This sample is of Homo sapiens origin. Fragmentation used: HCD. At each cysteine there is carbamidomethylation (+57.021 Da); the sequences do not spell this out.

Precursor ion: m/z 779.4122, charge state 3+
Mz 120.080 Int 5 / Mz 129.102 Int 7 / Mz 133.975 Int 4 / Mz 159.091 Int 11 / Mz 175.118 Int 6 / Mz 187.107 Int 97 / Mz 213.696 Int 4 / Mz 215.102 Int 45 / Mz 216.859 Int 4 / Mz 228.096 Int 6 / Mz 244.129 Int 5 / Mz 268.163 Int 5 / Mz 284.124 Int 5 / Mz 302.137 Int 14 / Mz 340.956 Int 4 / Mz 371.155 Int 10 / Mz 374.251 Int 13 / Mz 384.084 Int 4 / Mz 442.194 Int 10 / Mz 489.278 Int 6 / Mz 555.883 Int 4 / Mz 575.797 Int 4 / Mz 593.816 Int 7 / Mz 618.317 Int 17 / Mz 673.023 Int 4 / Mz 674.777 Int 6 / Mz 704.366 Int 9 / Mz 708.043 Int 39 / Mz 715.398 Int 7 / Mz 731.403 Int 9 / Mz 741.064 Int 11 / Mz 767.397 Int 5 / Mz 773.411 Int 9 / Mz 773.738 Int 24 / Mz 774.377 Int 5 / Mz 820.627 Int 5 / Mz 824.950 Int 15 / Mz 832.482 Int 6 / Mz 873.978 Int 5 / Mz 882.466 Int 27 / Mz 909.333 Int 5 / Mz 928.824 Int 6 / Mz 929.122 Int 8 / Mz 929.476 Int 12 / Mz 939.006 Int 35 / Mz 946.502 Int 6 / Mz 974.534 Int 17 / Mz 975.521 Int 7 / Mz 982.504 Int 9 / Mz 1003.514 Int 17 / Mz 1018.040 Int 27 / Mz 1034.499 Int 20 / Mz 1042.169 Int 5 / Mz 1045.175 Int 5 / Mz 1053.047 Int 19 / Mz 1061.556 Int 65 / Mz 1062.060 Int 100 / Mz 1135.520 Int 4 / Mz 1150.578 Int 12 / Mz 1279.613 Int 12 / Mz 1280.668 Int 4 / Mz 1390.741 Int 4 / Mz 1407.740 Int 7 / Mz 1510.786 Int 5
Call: DVSSALDKLKEFGNTLEDKAR, near certain
Elemental formula: C100H166N28O36 | Theoretical neutral mass: 2335.2020 Da | Precursor error: +5.5 ppm | Matched intensity: 81% | Organism: Homo sapiens
Peaks accounted for:
y19(2+)+i	1062.060
a2	187.107
y19(2+)	1061.556
b2	215.102
y19(3+)	708.043
y16(2+)	939.006
y15(2+)	882.466
y18(2+)	1018.040
p-NH3(3+)	773.738
y19-NH3(2+)	1053.047
y5	618.317
y9	1003.514
y17(2+)	974.534
y14(2+)	824.950
b3	302.137
y3	374.251
b9	929.476
y11	1279.613
y10	1150.578
y20(3+)	741.064
b4-H2O	371.155
b5-H2O	442.194
y12(2+)	704.366
y6	731.403
p-H2O(3+)	773.411
b11(2+)	593.816
y12	1407.740
y1	175.118
y4	489.278
y8	946.502
b3-H2O	284.124
Imm-F	120.080
internal DK	244.129
b13	1390.741
y10(2+)	575.797